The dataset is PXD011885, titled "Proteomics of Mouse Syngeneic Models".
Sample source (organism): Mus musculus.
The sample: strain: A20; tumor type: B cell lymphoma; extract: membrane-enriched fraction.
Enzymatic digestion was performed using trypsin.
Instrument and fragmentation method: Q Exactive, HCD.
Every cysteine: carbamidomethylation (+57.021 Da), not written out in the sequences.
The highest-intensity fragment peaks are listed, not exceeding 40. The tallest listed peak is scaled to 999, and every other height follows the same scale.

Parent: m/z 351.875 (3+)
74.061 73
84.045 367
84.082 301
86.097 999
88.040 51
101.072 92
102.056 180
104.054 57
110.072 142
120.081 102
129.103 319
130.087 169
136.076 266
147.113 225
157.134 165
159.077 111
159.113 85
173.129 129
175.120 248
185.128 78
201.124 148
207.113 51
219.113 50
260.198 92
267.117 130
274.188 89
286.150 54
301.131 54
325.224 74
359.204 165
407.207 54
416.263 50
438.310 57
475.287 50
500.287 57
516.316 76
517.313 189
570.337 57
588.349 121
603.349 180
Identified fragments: imm L/I = 86.097, imm E-H2O = 84.045, imm K-NH3 = 84.082, y1+ = 175.120, imm E = 102.056, y3+ = 359.204, imm Q = 101.072, b3+ = 325.224, b4+ = 438.310
Match: KPVLQEPSR
Posterior probability: 95%
Molecular formula: C46H80N14O14; Matched intensity: 42%; Cleavages seen: 4 of 8; Neutral mass: 1052.603 Da